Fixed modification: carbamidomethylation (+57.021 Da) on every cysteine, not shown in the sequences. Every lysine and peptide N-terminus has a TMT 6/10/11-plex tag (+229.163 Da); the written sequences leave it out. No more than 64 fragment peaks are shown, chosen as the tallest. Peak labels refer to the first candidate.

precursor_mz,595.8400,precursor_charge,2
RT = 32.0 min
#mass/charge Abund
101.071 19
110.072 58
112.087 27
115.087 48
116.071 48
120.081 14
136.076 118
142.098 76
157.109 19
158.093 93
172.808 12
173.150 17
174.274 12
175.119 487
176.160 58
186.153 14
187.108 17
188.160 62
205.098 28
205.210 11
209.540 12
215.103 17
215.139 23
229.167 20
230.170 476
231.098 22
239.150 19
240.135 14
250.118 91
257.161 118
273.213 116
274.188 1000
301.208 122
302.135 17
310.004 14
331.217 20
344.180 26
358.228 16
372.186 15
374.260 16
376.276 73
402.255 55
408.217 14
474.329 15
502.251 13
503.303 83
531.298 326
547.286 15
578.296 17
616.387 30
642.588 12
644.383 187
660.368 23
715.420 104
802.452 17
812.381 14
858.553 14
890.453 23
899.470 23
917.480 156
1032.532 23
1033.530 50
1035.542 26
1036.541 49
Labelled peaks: 112.087: imm R-NH3; 157.109: y_1-H2O+; 158.093: y_1-NH3+; 175.119: y_1+; 187.108: int. DV-CO; 215.103: int. DV; 230.170: intact tag; 231.098: int. TE; 257.161: y_2-NH3+; 273.213: a_1+; 274.188: y_2+; 301.208: b_1+; 302.135: int. SDV; 344.180: int. TEL; 372.186: y_3-NH3+; 374.260: a_2+; 402.255: b_2+; 503.303: a_3+; 531.298: b_3+; 547.286: y_5+; 616.387: a_4+; 644.383: b_4+; 660.368: y_6+; 715.420: b_5+; 802.452: b_6+; 890.453: y_8+; 899.470: b_7-H2O+; 917.480: b_7+
Peptide matches:
1. ATELASDVR | 90%
Modifications: only the fixed ones
Molecular formula: C47[13C]4H88N13[15N]O18
Calculated mass: 1189.6506 Da
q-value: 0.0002
Organism: Mus musculus
Observed mass: 1189.665 Da

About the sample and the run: Organism of origin: Mus musculus. Recorded for this sample: material: skeletal muscle. Proteins were proteolysed with trypsin. Acquired on Q Exactive HF.